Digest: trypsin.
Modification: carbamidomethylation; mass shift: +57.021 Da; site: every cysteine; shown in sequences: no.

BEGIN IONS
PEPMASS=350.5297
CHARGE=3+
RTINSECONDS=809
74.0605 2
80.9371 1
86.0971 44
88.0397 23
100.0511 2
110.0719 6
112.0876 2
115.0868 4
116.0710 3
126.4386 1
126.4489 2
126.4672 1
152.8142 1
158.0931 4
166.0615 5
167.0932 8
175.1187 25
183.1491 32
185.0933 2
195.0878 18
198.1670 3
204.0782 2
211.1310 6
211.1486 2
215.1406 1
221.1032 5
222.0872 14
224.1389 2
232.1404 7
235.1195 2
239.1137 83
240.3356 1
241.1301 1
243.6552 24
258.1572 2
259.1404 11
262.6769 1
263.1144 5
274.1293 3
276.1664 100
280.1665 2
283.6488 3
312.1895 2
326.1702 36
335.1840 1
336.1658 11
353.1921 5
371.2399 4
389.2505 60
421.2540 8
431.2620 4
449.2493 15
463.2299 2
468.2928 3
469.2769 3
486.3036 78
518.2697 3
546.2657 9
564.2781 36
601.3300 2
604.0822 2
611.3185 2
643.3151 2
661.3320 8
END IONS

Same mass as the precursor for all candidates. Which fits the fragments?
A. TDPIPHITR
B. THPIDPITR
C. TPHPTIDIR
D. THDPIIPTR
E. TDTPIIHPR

B, peptide THPIDPITR.

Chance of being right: 99%
Peak identities: a1 at 74.06 | immonium L/I at 86.10 | immonium D at 88.04 | immonium H at 110.07 | immonium R-NH3 at 112.09 | y1-NH3 at 158.09 | y1 at 175.12 | internal-IT at 215.14 | b2-H2O at 221.10 | internal-HP at 235.12 | b2 at 239.11 | y4 2+ at 243.66 | y2-H2O at 258.16 | y2-NH3 at 259.14 | y2 at 276.17 | internal-PIT at 312.19 | internal-PID at 326.17 | b3 at 336.17 | y3-H2O at 371.24 | y3 at 389.25 | a4 at 421.25 | b4 at 449.25 | internal-HPID at 463.23 | y4-H2O at 468.29 | y4-NH3 at 469.28 | y4 at 486.30 | b5-H2O at 546.27 | b5 at 564.28 | y5 at 601.33 | b6-H2O at 643.32 | b6 at 661.33